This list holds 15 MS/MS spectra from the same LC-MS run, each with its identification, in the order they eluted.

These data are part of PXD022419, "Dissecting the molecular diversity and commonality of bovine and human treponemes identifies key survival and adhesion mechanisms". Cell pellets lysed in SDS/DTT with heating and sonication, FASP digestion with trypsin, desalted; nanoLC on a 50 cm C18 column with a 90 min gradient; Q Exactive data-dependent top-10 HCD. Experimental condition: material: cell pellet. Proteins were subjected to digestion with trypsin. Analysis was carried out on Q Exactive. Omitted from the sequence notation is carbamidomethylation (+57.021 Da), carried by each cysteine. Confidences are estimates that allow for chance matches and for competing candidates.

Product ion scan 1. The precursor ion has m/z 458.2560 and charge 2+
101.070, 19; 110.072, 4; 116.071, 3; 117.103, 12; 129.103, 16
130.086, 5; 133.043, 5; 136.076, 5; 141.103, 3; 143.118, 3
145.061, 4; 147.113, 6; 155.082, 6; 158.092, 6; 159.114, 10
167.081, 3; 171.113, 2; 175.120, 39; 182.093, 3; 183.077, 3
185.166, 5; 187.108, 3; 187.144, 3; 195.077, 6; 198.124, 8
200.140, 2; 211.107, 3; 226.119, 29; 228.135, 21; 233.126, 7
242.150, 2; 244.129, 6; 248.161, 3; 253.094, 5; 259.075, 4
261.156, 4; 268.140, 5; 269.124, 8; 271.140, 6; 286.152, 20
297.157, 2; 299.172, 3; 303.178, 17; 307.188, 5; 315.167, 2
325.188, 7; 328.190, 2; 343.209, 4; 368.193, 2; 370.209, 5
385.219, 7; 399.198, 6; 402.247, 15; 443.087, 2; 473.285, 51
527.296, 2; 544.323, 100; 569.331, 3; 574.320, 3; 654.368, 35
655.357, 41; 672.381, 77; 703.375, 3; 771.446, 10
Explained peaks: 175.12: y1, 303.18: y2, 402.25: y3, 473.29: y4, 544.32: y5, 672.38: y6, 771.45: y7, 145.06: b2, 244.13: b3, 158.09: y1-NH3, 286.15: y2-NH3, 385.22: y3-NH3, 527.30: y5-NH3, 655.36: y6-NH3, 226.12: b3-H2O, 143.12: int AV-CO, 159.11: int SV-CO, 171.11: int AV, 187.11: int SV, 200.14: int VQ-CO, 228.14: int VQ, 242.15: int AAV, 271.14: int QAA, 297.16: int SVQ-H2O, 299.17: int VQA, 315.17: int SVQ, 370.21: int VQAA, 101.07: immonium Q
Best match: GSVQAAVQR
Reliability: firm, 99%
Could also be: none
Neutral mass: 914.497 Da

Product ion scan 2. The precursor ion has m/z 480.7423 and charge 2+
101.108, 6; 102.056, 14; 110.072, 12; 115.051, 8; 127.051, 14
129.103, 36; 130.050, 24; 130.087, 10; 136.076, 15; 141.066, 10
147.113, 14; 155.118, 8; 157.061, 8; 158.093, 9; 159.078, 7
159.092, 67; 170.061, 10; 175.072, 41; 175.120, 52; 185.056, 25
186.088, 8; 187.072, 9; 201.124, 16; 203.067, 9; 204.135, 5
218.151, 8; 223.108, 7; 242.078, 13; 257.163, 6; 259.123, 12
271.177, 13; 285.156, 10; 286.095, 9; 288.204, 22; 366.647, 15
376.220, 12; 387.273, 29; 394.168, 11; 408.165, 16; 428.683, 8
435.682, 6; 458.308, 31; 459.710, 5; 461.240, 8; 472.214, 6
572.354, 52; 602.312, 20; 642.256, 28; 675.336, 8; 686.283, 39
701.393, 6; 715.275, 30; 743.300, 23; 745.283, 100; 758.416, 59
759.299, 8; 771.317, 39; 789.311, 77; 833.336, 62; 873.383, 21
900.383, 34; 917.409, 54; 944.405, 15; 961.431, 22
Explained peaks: 175.12: y1, 288.20: y2, 387.27: y3, 458.31: y4, 572.35: y5, 701.39: y6, 758.42: y7, 203.07: b2, 158.09: y1-NH3, 271.18: y2-NH3, 185.06: b2-H2O, 242.08: b3-H2O, 175.07: a2, 285.16: int NAV, 102.06: immonium E
Best match: DSGENAVIR
Reliability: firm, 99%
Could also be: none
Neutral mass: 959.470 Da

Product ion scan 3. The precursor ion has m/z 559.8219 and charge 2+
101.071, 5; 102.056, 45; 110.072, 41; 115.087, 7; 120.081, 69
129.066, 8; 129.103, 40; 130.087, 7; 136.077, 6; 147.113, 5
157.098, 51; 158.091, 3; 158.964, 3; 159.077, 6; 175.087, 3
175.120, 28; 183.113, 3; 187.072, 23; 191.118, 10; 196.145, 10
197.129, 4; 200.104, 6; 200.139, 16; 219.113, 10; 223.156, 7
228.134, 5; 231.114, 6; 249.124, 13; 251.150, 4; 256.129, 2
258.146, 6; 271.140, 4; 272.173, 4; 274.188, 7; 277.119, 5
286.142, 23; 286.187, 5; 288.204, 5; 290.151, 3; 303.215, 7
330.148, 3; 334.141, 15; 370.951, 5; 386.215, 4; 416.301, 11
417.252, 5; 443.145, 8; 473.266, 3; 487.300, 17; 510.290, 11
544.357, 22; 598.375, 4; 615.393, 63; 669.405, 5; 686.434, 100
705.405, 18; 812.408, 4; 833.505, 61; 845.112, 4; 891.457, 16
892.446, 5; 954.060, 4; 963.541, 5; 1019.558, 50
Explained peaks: 147.11: y1, 303.22: y2, 416.30: y3, 544.36: y4, 615.39: y5, 686.43: y6, 833.51: y7, 417.25: y7²⁺, 1019.56: y9, 510.29: y9²⁺, 157.10: b2, 286.14: b3, 130.09: y1-NH3, 286.19: y2-NH3, 598.38: y5-NH3, 669.41: y6-NH3, 473.27: y8-NH3²⁺, 129.10: a2, 258.15: a3, 159.08: int GE-CO, 187.07: int GE, 191.12: int FA-CO, 200.10: int AQ, 219.11: int FA, 249.12: int EF-CO, 271.14: int AAQ, 277.12: int EF, 290.15: int FAA, 334.14: int GEF, 101.07: immonium Q, 102.06: immonium E, 120.08: immonium F
Best match: VGEFAAQIRK
Reliability: firm, 99%
Could also be: none
Neutral mass: 1117.629 Da

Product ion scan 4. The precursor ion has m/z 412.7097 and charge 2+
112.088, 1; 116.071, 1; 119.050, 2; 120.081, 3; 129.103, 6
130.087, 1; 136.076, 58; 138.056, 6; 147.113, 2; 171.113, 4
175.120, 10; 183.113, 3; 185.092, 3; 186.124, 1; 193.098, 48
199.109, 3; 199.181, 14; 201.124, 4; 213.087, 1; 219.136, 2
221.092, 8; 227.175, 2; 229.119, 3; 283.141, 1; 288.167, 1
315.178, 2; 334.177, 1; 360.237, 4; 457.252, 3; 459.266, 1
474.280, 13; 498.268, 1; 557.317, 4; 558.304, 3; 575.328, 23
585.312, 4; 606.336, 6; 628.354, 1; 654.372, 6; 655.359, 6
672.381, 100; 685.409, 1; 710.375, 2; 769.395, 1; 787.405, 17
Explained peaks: 175.12: y1, 459.27: y4, 606.34: y5, 112.09: immonium R-NH3, 120.08: immonium F
Best match: AM(+15.99)FNIGR
Reliability: good, 90%
Could also be: none
Neutral mass: 823.405 Da
Apparently also in the isolation window: GYIIDPTNGKR (3+, m/z 411.89): 221.09: b2, 334.18: b3, 360.24: y3, 474.28: y4, 575.33: y5, 672.38: y6, 787.41: y7

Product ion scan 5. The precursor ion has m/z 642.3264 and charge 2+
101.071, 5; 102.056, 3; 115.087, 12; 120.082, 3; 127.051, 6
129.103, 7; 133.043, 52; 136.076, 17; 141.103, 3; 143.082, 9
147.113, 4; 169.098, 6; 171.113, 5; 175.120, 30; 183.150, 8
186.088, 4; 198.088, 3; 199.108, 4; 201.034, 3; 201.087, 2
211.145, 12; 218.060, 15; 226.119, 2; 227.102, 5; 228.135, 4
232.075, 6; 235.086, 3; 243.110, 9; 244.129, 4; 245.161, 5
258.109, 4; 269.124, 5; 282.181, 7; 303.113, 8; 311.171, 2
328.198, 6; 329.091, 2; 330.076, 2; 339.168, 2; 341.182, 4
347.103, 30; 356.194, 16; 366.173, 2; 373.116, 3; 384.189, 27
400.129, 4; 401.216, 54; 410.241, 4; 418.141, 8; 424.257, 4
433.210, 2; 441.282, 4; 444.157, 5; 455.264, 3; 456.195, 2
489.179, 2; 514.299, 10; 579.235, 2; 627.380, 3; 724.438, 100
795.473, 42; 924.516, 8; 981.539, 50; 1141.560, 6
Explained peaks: 175.12: y1, 401.22: y3, 514.30: y4, 627.38: y5, 724.44: y6, 795.47: y7, 924.52: y8, 981.54: y9, 1141.56: y10, 143.08: b2, 303.11: b3, 489.18: b5, 384.19: y3-NH3, 115.09: a2, 141.10: int AP-CO, 169.10: int AP, 183.15: int PI-CO, 199.11: int PE-CO, 201.09: int EA, 211.15: int PI, 218.06: int CG, 227.10: int PE, 232.08: int AC, 258.11: int GEA, 282.18: int API, 329.09: int CGE-H2O, 347.10: int CGE, 418.14: int ACGE, 102.06: immonium E, 133.04: immonium C(cam)
Best match: AACGEAPIIPER
Reliability: firm, 99%
Could also be: none
Neutral mass: 1282.638 Da

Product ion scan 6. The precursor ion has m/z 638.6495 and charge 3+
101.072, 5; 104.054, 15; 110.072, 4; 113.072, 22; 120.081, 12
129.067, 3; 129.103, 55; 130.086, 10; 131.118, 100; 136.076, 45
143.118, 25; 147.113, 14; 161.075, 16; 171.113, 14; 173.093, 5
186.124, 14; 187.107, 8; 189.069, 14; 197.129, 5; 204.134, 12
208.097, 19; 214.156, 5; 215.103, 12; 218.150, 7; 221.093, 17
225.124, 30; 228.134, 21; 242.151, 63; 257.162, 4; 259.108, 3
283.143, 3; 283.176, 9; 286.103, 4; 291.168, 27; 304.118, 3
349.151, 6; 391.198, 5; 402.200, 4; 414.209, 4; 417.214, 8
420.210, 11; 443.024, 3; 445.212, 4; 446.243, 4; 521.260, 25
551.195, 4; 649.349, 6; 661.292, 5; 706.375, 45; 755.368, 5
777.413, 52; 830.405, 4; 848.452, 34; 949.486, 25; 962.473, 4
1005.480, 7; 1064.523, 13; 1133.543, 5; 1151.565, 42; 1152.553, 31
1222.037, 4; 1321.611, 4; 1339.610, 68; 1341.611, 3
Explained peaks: 147.11: y1, 204.13: y2, 291.17: y3, 420.21: y4, 521.26: y5, 649.35: y6, 706.38: y7, 777.41: y8, 848.45: y9, 949.49: y10, 1064.52: y11, 1151.57: y12, 1339.61: y14, 755.37: y16²⁺, 242.15: b2, 129.10: y1-H2O, 130.09: y1-NH3, 186.12: y2-H2O, 187.11: y2-NH3, 402.20: y4-H2O, 1133.54: y12-H2O, 1321.61: y14-H2O, 225.12: b2-NH3, 445.21: b4-NH3, 214.16: a2, 129.07: int AG, 143.12: int GI-CO, 161.08: int GM-CO, 171.11: int GI, 173.09: int TA, 189.07: int GM, 221.09: int YG, 228.13: int GIG, 257.16: int AGK, 286.10: int SDT-H2O, 304.12: int SDT, 349.15: int QYG, 391.20: int YGIG, 101.07: immonium Q, 104.05: immonium M, 136.08: immonium Y
Best match: LQYGIGMSDTAAGKTESGK
Reliability: firm, 99%
Could also be: none
Neutral mass: 1912.927 Da

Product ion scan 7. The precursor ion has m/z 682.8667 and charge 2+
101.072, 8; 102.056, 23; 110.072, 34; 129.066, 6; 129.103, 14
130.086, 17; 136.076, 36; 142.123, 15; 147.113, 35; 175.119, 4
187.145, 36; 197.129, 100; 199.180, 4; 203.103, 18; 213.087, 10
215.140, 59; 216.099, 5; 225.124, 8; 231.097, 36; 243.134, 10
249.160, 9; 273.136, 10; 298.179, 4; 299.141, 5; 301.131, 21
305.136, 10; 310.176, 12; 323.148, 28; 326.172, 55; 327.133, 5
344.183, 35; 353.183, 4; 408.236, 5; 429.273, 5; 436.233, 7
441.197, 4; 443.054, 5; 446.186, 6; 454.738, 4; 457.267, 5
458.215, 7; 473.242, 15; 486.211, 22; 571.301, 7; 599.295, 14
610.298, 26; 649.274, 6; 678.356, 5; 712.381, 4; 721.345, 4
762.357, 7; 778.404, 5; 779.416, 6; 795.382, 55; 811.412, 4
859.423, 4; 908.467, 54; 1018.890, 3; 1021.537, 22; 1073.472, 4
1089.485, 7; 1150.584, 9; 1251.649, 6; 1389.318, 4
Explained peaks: 147.11: y1, 310.18: y2, 473.24: y3, 610.30: y4, 795.38: y6, 908.47: y7, 454.74: y7²⁺, 1150.58: y9, 1251.65: y10, 215.14: b2, 344.18: b3, 457.27: b4, 129.10: y1-H2O, 130.09: y1-NH3, 197.13: b2-H2O, 326.17: b3-H2O, 187.15: a2, 429.27: a4, 203.10: int TE-CO, 213.09: int TE-H2O, 225.12: int EI-H2O, 231.10: int TE, 243.13: int EI, 273.14: int HY-CO, 299.14: int YY-CO, 301.13: int HY, 323.15: int GQH, 327.13: int YY, 436.23: int IGQH, 486.21: int GQHY, 101.07: immonium Q, 102.06: immonium E, 110.07: immonium H, 136.08: immonium Y
Best match: ITEIIGQHYYK
Reliability: firm, 99%
Could also be: none
Neutral mass: 1363.719 Da

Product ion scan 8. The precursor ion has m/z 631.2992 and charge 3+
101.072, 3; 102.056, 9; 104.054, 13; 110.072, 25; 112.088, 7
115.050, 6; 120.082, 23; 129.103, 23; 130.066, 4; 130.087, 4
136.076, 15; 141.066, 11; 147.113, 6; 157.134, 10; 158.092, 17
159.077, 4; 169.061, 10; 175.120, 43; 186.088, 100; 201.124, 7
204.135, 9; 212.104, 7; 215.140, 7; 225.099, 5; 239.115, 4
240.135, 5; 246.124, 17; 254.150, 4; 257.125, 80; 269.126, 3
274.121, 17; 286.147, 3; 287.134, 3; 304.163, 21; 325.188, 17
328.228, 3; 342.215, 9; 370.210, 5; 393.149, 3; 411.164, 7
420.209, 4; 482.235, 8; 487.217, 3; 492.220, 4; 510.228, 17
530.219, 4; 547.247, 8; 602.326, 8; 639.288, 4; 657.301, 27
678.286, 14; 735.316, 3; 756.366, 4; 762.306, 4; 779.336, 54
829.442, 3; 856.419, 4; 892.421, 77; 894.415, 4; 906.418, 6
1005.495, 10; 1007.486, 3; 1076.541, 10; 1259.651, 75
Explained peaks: 147.11: y1, 204.14: y2, 420.21: y4, 906.42: y9, 225.10: b2, 411.16: b4, 510.23: b5, 657.30: b6, 756.37: b7, 129.10: y1-H2O, 130.09: y1-NH3, 393.15: b4-H2O, 492.22: b5-H2O, 639.29: b6-H2O, 482.24: a5, 102.06: immonium E, 104.05: immonium M, 110.07: immonium H, 120.08: immonium F
Best match: HSADVFVVMGGEKDSEGK
Reliability: good, 90%
Could also be: none
Neutral mass: 1890.876 Da
Apparently also in the isolation window: ANAIITMNEER (2+, m/z 631.32): 175.12: y1, 186.09: b2, 257.13: b3, 304.16: y2, 370.21: b4, 547.25: y4, 678.29: y5, 779.34: y6, 892.42: y7, 1076.54: y9

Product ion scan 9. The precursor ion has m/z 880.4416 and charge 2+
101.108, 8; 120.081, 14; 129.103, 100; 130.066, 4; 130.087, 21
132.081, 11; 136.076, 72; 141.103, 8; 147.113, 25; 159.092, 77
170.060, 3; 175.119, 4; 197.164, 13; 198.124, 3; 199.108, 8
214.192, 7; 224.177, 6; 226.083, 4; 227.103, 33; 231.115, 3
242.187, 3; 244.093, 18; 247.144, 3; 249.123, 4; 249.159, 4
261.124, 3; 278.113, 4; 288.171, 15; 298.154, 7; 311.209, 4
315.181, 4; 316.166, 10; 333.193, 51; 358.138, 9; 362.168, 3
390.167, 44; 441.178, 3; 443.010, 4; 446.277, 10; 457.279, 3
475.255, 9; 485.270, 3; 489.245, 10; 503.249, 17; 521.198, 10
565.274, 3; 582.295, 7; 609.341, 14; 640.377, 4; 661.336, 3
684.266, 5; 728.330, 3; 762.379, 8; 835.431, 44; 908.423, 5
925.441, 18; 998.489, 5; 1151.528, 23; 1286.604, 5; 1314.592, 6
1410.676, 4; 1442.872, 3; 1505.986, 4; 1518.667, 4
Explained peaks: 147.11: y1, 333.19: y2, 446.28: y3, 609.34: y4, 835.43: y6, 998.49: y7, 1518.67: y11, 242.19: b2, 485.27: b4, 762.38: b6, 925.44: b7, 1151.53: b9, 1314.59: b10, 129.10: y1-H2O, 130.09: y1-NH3, 315.18: y2-H2O, 316.17: y2-NH3, 224.18: b2-H2O, 582.30: b5-NH3, 908.42: b7-NH3, 1410.68: b11-NH3, 101.11: a1, 214.19: a2, 457.28: a4, 1286.60: a10, 199.11: int PE-CO, 226.08: int NE-H2O, 227.10: int PE, 244.09: int NE, 261.12: int YP, 278.11: int NY, 358.14: int NEN, 390.17: int YPE, 441.18: int NYY, 503.25: int PEYL, 521.20: int NENY, 136.08: immonium Y, 159.09: immonium W
Best match: KINENYYPEYLWK
Reliability: firm, 99%
Could also be: none
Neutral mass: 1758.869 Da

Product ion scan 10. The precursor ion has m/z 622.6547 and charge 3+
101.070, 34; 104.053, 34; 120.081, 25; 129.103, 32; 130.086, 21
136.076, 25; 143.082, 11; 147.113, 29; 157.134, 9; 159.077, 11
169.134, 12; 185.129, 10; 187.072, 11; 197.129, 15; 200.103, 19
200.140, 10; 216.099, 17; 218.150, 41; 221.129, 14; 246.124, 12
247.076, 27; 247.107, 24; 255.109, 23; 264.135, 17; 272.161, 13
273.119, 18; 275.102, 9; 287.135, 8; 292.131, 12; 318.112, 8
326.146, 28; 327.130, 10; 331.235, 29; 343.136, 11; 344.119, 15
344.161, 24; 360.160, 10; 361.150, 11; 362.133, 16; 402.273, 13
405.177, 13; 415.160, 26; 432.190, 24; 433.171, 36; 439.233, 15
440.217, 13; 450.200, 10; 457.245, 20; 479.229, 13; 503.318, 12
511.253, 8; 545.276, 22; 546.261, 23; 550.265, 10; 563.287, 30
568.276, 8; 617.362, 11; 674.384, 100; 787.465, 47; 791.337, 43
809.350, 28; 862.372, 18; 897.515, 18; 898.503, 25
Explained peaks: 147.11: y1, 218.15: y2, 331.24: y3, 402.27: y4, 503.32: y5, 617.36: y6, 674.38: y7, 787.47: y8, 292.13: b2, 450.20: b4, 563.29: b5, 809.35: b7, 129.10: y1-H2O, 130.09: y1-NH3, 200.14: y2-H2O, 897.52: y9-H2O, 898.50: y9-NH3, 275.10: b2-NH3, 361.15: b3-H2O, 362.13: b3-NH3, 432.19: b4-H2O, 433.17: b4-NH3, 545.28: b5-H2O, 546.26: b5-NH3, 791.34: b7-H2O, 862.37: b8-H2O, 101.07: a1, 264.14: a2, 143.08: int AA, 157.13: int AL-CO, 159.08: int SA, 185.13: int AL, 187.07: int DA, 200.10: int AQ, 216.10: int NT, 247.08: int MD, 255.11: int GNT-H2O, 272.16: int SAL, 273.12: int GNT, 287.14: int NTA, 318.11: int MDA, 360.16: int LMD, 104.05: immonium M, 136.08: immonium Y
Best match: QYSALMDAAQLGNTAIAK
Reliability: firm, 99%
Could also be: none
Neutral mass: 1864.942 Da

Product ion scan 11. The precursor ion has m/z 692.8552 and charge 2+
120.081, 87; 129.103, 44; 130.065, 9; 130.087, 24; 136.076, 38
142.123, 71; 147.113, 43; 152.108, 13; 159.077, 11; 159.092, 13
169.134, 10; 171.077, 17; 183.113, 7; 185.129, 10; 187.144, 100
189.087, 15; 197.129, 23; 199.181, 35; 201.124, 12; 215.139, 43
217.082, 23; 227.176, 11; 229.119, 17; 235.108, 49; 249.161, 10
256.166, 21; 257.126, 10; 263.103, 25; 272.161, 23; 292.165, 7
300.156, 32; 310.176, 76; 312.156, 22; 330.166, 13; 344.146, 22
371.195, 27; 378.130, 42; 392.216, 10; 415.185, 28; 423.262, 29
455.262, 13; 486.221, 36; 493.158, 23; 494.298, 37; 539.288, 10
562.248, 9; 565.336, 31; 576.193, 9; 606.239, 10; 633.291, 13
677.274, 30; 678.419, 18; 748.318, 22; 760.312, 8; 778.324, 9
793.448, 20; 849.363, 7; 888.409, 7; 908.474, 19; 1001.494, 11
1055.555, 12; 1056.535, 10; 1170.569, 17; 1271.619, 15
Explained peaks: 147.11: y1, 310.18: y2, 423.26: y3, 494.30: y4, 565.34: y5, 678.42: y6, 793.45: y7, 908.47: y8, 1170.57: y10, 1271.62: y11, 215.14: b2, 330.17: b3, 129.10: y1-H2O, 130.09: y1-NH3, 292.17: y2-H2O, 197.13: b2-H2O, 312.16: b3-H2O, 187.14: a2, 185.13: int LA, 189.09: int TD-CO, 201.12: int DL-CO, 217.08: int TD, 229.12: int DL, 235.11: int DF-CO, 256.17: int LAA, 263.10: int DF, 300.16: int DLA, 344.15: int DDL, 371.20: int DLAA, 378.13: int DFD, 415.19: int DDLA, 493.16: int DFDD, 120.08: immonium F, 136.08: immonium Y
Best match: ITDFDDLAAIYK
Reliability: firm, 99%
Could also be: none
Neutral mass: 1383.696 Da

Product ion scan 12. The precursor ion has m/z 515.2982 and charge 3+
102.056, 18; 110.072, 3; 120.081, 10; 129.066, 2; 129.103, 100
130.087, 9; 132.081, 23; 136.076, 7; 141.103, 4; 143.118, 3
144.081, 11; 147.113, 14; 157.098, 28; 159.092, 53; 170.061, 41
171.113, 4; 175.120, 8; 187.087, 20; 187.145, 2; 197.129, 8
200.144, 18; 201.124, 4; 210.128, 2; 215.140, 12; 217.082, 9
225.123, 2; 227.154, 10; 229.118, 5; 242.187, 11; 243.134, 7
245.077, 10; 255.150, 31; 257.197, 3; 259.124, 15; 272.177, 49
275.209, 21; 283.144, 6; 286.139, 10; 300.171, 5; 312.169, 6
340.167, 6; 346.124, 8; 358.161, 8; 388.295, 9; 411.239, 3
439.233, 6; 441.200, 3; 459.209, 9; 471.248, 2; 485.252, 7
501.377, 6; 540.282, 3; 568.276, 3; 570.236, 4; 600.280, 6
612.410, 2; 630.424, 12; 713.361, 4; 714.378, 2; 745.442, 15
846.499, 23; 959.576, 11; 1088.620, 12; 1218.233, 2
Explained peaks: 147.11: y1, 275.21: y2, 388.30: y3, 501.38: y4, 630.42: y5, 745.44: y6, 846.50: y7, 959.58: y8, 1088.62: y9, 300.17: b2, 129.10: y1-H2O, 130.09: y1-NH3, 257.20: y2-H2O, 612.41: y5-H2O, 272.18: a2, 286.14: int GVE, 346.12: int TDE, 358.16: int DEL, 459.21: int ELTD, 471.25: int DELL, 102.06: immonium E, 159.09: immonium W
Best match: WIGVELTDELLKK
Reliability: firm, 99%
Could also be: none
Neutral mass: 1542.873 Da

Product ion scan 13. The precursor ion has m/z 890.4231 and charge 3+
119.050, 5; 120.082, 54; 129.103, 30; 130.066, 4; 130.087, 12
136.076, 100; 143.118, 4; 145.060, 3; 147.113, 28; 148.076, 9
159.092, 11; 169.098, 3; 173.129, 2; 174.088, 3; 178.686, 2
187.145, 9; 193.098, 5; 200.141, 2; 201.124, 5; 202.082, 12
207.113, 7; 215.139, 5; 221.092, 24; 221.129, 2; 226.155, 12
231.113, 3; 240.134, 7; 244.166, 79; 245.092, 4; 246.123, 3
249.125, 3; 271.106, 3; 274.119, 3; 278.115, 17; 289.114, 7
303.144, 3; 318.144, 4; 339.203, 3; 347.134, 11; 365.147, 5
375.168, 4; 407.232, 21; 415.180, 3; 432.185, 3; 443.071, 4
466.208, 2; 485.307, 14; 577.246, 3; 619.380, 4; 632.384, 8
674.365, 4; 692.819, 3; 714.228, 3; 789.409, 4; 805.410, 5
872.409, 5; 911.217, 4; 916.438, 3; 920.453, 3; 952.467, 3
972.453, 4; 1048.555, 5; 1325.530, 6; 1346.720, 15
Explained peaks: 147.11: y1, 244.17: y2, 407.23: y3, 619.38: y5, 972.45: y17²⁺, 221.09: b2, 278.12: b3, 365.15: b4, 129.10: y1-H2O, 130.09: y1-NH3, 226.16: y2-H2O, 347.13: b4-H2O, 193.10: a2, 145.06: int GS, 173.13: int IS-CO, 174.09: int SN-CO, 187.15: int TI-CO, 201.12: int IS, 202.08: int SN, 215.14: int TI, 221.13: int FT-CO, 231.11: int FT-H2O, 249.13: int FT, 271.11: int SNS-H2O, 289.11: int SNS, 415.18: int DADI, 120.08: immonium F, 136.08: immonium Y
Best match: YGGSFTISNSMEEAFKDADIVYPK
Reliability: good, 90%
Could also be: none
Neutral mass: 2668.247 Da

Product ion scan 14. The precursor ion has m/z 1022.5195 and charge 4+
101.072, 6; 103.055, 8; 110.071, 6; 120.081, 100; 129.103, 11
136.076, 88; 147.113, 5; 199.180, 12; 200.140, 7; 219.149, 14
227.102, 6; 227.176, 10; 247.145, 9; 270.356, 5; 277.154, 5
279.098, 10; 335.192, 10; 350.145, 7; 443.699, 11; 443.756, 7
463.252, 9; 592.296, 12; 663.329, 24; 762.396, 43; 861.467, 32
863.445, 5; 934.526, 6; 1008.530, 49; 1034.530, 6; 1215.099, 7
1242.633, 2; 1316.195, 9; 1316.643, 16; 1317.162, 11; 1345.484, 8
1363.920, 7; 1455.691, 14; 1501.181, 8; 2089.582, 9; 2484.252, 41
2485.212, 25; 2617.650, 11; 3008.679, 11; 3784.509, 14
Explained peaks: 147.11: y1, 335.19: y3, 463.25: y4, 592.30: y5, 663.33: y6, 762.40: y7, 861.47: y8, 1008.53: y9, 227.18: b2, 2484.25: b23, 1242.63: b23²⁺, 129.10: y1-H2O, 199.18: a2, 219.15: int VF-CO, 227.10: int PE, 247.15: int VF, 279.10: int YD, 101.07: immonium Q, 110.07: immonium H, 120.08: immonium F, 136.08: immonium Y
Best match: LLETTGLIDKLTDLEAHPESYSGFYDAVFVVAEQSTK
Reliability: good, 90%
Could also be: none
Neutral mass: 4086.049 Da

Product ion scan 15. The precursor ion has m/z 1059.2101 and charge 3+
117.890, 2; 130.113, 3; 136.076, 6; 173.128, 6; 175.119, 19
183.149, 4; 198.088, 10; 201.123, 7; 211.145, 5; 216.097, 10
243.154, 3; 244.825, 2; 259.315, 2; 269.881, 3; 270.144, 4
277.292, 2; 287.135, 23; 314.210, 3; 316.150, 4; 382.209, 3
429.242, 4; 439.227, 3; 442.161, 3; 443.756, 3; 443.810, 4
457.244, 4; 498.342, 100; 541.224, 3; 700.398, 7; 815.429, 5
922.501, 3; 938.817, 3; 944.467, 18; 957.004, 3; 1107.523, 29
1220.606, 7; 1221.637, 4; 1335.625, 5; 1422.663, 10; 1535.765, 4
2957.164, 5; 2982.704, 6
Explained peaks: 175.12: y1, 498.34: y4, 700.40: y6, 815.43: y7, 944.47: y8, 1107.52: y9, 1220.61: y10, 1335.63: y11, 1422.66: y12, 1535.77: y13, 216.10: b3, 287.14: b4, 457.24: b6, 198.09: b3-H2O, 382.21: b5-H2O, 439.23: b6-H2O, 922.50: b11-NH3, 429.24: a6, 173.13: int TV-CO, 183.15: int PI-CO, 201.12: int TV, 211.15: int PI, 314.21: int SIL, 316.15: int LSD, 136.08: immonium Y
Best match: GSAAIGLAQIGDDATVSILSDLYEDSDPILR
Reliability: good, 90%
Could also be: none
Neutral mass: 3174.608 Da